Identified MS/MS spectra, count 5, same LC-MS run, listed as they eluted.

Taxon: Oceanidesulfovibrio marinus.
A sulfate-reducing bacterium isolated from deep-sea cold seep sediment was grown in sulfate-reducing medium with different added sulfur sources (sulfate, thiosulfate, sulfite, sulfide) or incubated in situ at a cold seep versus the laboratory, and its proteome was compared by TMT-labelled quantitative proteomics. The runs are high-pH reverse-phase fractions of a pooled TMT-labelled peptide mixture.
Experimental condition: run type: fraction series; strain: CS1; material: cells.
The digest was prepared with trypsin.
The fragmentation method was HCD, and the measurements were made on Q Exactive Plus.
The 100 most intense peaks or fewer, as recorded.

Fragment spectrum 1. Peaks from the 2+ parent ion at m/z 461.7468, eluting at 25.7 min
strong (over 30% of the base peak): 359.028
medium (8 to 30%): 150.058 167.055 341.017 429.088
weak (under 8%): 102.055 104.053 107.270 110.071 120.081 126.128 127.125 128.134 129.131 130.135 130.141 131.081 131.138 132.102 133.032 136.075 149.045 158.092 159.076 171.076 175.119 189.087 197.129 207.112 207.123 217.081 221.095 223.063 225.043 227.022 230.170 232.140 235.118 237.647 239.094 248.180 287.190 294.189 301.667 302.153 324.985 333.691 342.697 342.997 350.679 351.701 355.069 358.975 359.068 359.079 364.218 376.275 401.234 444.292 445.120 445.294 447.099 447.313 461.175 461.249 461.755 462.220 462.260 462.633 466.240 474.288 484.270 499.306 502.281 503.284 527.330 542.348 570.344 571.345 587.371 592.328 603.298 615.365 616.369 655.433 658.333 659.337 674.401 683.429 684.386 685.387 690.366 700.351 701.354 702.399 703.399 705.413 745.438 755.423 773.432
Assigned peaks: {"104.053": "immonium M", "126.128": "reporter ion", "127.125": "reporter ion", "128.134": "reporter ion", "129.131": "reporter ion", "130.135": "reporter ion", "130.141": "reporter ion", "131.138": "reporter ion", "150.058": "y1", "221.095": "y2", "230.170": "intact tag", "287.190": "b1", "401.234": "b2", "474.288": "a3", "484.270": "b3-H2O", "502.281": "b3", "503.284": "b3 13C", "587.371": "a4", "615.365": "b4", "616.369": "b4 13C", "674.401": "a5", "684.386": "b5-H2O", "685.387": "b5-H2O 13C", "702.399": "b5", "703.399": "b5 13C", "745.438": "a6", "755.423": "b6-H2O", "773.432": "b6"}
Candidate peptides: {"[+229.1629]-GNTLSAM": 0.85}
Chemical formula: C35[13C]4H68N9[15N]O13S | Calculated monoisotopic mass: 921.4793 Da | Bond coverage: 6 of 6 | Order taken from the database: none

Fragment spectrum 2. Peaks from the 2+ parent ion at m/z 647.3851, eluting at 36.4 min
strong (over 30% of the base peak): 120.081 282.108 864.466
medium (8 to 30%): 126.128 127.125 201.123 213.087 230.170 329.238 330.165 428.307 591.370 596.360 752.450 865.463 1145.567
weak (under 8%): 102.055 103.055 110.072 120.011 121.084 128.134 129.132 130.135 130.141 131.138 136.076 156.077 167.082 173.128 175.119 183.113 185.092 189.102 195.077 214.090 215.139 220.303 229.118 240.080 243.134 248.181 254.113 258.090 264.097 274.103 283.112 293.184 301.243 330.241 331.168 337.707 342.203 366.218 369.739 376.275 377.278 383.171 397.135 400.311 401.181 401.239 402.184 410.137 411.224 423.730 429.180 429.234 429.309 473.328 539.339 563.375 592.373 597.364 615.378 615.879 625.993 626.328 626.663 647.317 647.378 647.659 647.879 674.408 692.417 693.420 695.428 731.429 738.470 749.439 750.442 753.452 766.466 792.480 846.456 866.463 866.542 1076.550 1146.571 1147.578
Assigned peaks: {"102.055": "immonium E", "126.128": "reporter ion", "127.125": "reporter ion", "128.134": "reporter ion", "129.132": "reporter ion", "130.135": "reporter ion", "130.141": "reporter ion", "131.138": "reporter ion", "136.076": "immonium Y", "173.128": "a2", "183.113": "b2-H2O", "201.123": "b2", "230.170": "intact tag", "330.165": "b3", "331.168": "b3 13C", "376.275": "y1", "377.278": "y1 13C", "401.239": "a4", "411.224": "b4-H2O", "429.234": "b4", "539.339": "y2", "596.360": "y3", "597.364": "y3 13C", "695.428": "y4", "752.450": "y5", "753.452": "y5 13C"}
Candidate peptides: {"SLEVIGVGYK[+229.1629]": 0.99}
Chemical formula: C57[13C]4H101N12[15N]O17 | Calculated monoisotopic mass: 1292.7543 Da | Bond coverage: 8 of 9 | Order taken from the database: S1-L2

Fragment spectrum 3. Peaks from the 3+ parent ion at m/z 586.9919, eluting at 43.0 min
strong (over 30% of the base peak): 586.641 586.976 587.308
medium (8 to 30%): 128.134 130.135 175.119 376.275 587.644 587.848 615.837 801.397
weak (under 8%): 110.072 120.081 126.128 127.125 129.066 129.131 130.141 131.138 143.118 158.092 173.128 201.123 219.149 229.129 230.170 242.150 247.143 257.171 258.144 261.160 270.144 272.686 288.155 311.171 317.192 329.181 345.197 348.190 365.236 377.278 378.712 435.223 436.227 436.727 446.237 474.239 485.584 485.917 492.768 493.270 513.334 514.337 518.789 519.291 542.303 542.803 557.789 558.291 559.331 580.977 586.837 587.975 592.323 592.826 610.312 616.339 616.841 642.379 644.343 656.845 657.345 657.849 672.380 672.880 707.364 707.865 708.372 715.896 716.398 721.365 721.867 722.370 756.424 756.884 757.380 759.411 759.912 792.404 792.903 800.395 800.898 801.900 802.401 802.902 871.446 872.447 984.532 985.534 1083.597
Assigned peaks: {"110.072": "immonium H", "120.081": "immonium F", "126.128": "reporter ion", "127.125": "reporter ion", "128.134": "reporter ion", "129.131": "reporter ion", "130.135": "reporter ion", "130.141": "reporter ion", "131.138": "reporter ion", "230.170": "intact tag", "242.150": "b3", "257.171": "y2(2+)", "258.144": "internal-GLS", "270.144": "internal-LSS-H2O", "288.155": "internal-LSS", "311.171": "b4-H2O", "329.181": "b4", "348.190": "internal-SLF", "376.275": "y1", "377.278": "y1 13C", "378.712": "y4(2+)", "435.223": "internal-SSLF", "436.227": "y5(2+)", "436.727": "y5(2+) 13C", "492.768": "y6(2+)", "493.270": "y6(2+) 13C", "513.334": "y2", "514.337": "y2 13C", "542.303": "y7(2+)", "542.803": "y7(2+) 13C", "615.837": "y8(2+)", "616.339": "y8(2+) 13C", "616.841": "y8(2+) 13C2", "642.379": "y3", "672.380": "y9(2+)", "672.880": "y9(2+) 13C", "715.896": "y10(2+)", "716.398": "y10(2+) 13C", "756.424": "y4", "759.411": "y11(2+)", "759.912": "y11(2+) 13C", "871.446": "y5", "872.447": "y5 13C", "984.532": "y6", "985.534": "y6 13C", "1083.597": "y7"}
Candidate peptides: {"AGLSSLFVLDNEHK[+229.1629]": 0.99}
Chemical formula: C76[13C]4H128N19[15N]O24 | Calculated monoisotopic mass: 1757.9515 Da | Bond coverage: 11 of 13 | Order taken from the database: A1-L3

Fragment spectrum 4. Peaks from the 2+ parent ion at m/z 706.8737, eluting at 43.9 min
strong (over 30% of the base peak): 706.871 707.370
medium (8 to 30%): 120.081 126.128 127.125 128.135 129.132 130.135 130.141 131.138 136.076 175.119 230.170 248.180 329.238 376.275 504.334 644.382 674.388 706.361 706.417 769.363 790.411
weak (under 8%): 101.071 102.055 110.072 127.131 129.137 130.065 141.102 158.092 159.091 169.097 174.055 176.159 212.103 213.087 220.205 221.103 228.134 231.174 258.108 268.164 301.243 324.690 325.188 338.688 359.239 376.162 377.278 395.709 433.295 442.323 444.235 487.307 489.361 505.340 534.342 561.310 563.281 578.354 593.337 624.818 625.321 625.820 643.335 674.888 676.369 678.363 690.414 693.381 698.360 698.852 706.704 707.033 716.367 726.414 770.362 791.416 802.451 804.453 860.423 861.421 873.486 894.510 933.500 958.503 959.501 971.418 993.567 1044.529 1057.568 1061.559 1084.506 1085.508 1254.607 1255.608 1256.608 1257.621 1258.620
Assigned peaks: {"120.081": "immonium F", "126.128": "reporter ion", "127.125": "reporter ion", "127.131": "reporter ion", "128.135": "reporter ion", "129.132": "reporter ion", "129.137": "reporter ion", "130.135": "reporter ion", "130.141": "reporter ion", "131.138": "reporter ion", "158.092": "y1-NH3", "159.091": "immonium W", "175.119": "y1", "230.170": "intact tag", "231.174": "intact tag 13C", "301.243": "a1", "329.238": "b1", "376.162": "y2-NH3", "442.323": "b2", "644.382": "b4", "698.360": "parent-NH3(2+)", "706.871": "parent(2+)", "707.370": "parent(2+) 13C", "769.363": "y6", "770.362": "y6 13C", "802.451": "b6", "873.486": "b7", "971.418": "y8", "1084.506": "y9", "1085.508": "y9 13C"}
Candidate peptides: {"[+229.1629]-VLSDASAFW[+31.9898]R": 0.90}
Chemical formula: C61[13C]4H98N15[15N]O19 | Calculated monoisotopic mass: 1411.7299 Da | Bond coverage: 6 of 9 | Order taken from the database: S3-D4, A5-S6, F8-W9

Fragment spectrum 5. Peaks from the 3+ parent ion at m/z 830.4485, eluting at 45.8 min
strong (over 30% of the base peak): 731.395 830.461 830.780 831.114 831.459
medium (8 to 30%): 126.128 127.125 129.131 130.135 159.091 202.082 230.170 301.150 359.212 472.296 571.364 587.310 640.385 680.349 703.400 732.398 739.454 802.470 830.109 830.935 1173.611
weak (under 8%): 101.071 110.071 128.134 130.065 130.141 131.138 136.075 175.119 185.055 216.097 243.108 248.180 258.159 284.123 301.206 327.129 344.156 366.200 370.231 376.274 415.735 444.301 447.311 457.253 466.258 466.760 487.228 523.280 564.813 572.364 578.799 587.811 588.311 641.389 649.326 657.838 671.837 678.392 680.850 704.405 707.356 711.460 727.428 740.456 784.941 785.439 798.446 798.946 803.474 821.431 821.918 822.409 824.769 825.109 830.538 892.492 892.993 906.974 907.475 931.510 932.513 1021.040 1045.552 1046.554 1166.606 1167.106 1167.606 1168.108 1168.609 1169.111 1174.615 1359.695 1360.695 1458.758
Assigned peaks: {"101.071": "immonium Q", "110.071": "immonium H", "126.128": "reporter ion", "127.125": "reporter ion", "128.134": "reporter ion", "129.131": "reporter ion", "130.135": "reporter ion", "130.141": "reporter ion", "131.138": "reporter ion", "230.170": "intact tag", "301.206": "b1", "370.231": "b2-H2O", "376.274": "y1", "564.813": "y8(2+)", "830.109": "parent(3+)"}
Candidate peptides: {"[+229.1629]-ASMDEIAQTIAHDQGLTTK[+229.1629] as its M+1 isotope": 0.90}
Chemical formula: C100[13C]8H180N26[15N]2O36S | Calculated monoisotopic mass: 2487.3045 Da | Bond coverage: 3 of 18 | Order taken from the database: S2-A11, H12-T18